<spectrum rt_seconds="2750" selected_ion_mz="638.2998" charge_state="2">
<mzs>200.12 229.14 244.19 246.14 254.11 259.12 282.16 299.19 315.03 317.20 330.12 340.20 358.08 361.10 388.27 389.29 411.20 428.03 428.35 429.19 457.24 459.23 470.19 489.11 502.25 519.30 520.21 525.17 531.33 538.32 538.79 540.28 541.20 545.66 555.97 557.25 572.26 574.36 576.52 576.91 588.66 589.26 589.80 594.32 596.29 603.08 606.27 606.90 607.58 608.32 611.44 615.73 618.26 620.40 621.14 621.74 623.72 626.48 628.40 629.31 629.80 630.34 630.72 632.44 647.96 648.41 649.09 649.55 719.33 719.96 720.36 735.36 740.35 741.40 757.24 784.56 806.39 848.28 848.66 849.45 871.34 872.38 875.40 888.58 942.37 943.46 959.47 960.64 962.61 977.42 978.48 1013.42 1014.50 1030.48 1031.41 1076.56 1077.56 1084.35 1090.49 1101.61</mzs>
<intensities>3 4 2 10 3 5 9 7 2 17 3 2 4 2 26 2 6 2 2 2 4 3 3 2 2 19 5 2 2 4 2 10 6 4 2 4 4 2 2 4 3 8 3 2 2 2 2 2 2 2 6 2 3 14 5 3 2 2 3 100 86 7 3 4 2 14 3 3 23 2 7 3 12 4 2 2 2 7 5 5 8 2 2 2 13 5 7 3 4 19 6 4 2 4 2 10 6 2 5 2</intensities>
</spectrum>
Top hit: QAVEEAEMAAAR
Assignment confidence: near certain
Precursor error: -5.8 ppm | Matched intensity: 53% | Bond coverage: 9 of 11 | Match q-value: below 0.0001 | From protein: Uncharacterized protein (AB1Y20_001093, A0AB34JCY3) | Neutral mass: 1274.585 Da
Assignments: {"200.12": "b2", "229.14": "y2-NH3", "246.14": "y2", "282.16": "b3-NH3", "317.20": "y3", "388.27": "y4", "389.29": "y4 M+1", "411.20": "b4-NH3", "502.25": "y5-NH3", "519.30": "y5", "520.21": "y5 M+1", "540.28": "b5-NH3", "557.25": "b5", "628.40": "b6", "629.31": "p-H2O^2+", "648.41": "y6", "719.33": "y7", "740.35": "b7-NH3", "741.40": "b7-NH3 M+1", "871.34": "b8-NH3", "872.38": "b8-NH3 M+1", "942.37": "b9-NH3", "943.46": "b9-NH3 M+1", "977.42": "y9", "978.48": "y9 M+1", "1013.42": "b10-NH3", "1014.50": "b10-NH3 M+1", "1030.48": "b10", "1031.41": "b10 M+1", "1076.56": "y10", "1077.56": "y10 M+1", "1101.61": "b11"}

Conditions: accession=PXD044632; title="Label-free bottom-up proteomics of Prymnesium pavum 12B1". The sample material stems from Prymnesium parvum. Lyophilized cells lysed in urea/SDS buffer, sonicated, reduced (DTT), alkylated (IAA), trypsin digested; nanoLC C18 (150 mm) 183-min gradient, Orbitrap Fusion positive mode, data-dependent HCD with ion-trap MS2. Recorded for this sample: strain: 12B1; material: lyophilized cell pellet; extract: tryptic peptides (urea/SDS lysate). The proteins underwent trypsin digestion. The peptide ions were fragmented by CID; the mass spectrometer was Orbitrap Fusion. Fragment m/z values are accurate only to about 0.5.